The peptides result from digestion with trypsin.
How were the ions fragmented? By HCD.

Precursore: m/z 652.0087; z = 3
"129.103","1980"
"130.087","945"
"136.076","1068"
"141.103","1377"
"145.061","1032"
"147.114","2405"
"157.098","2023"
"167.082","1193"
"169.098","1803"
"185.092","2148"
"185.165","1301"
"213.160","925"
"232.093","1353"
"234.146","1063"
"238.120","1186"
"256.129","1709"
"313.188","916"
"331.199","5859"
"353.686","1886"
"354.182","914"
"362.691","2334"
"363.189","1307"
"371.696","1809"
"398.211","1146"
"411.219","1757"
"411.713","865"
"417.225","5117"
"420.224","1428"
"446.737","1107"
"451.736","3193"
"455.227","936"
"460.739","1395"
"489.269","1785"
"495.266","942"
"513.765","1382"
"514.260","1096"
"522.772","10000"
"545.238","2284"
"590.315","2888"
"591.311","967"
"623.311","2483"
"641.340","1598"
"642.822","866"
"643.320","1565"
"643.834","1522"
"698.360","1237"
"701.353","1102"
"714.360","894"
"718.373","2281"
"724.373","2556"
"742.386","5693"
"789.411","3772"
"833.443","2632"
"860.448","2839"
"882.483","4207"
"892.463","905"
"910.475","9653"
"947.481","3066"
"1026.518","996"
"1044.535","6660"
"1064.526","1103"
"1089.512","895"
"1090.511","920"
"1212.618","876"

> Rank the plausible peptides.
ELRNQTPAPSAAQTSAPSK
Match confidence: 0.99
Other possibilities: none

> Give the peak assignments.
| m/z | ion |
|---|---|
| 147.11 | y1 |
| 234.15 | y2 |
| 331.20 | y3 |
| 489.27 | y5 |
| 590.32 | y6 |
| 718.37 | y7 |
| 789.41 | y8 |
| 860.45 | y9 |
| 947.48 | y10 |
| 1044.54 | y11 |
| 522.77 | y11^2 |
| 1212.62 | y13 |
| 641.34 | b5 |
| 742.39 | b6 |
| 371.70 | b6^2 |
| 420.22 | b7^2 |
| 910.48 | b8 |
| 129.10 | y1-18 |
| 130.09 | y1-17 |
| 313.19 | y3-18 |
| 157.10 | y3-18^2 |
| 701.35 | y7-17 |
| 1026.52 | y11-18 |
| 513.77 | y11-18^2 |
| 514.26 | y11-17^2 |
| 495.27 | b4-18 |
| 724.37 | b6-18 |
| 362.69 | b6-18^2 |
| 363.19 | b6-17^2 |
| 411.22 | b7-18^2 |
| 411.71 | b7-17^2 |
| 892.46 | b8-18 |
| 446.74 | b8-18^2 |
| 882.48 | a8 |
| 141.10 | int(PA-28) |
| 167.08 | int(PS-18) |
| 169.10 | int(PA) |
| 185.09 | int(PS) |
| 238.12 | int(APS-18) |
| 256.13 | int(APS) |
| 455.23 | int(PSAAQ) |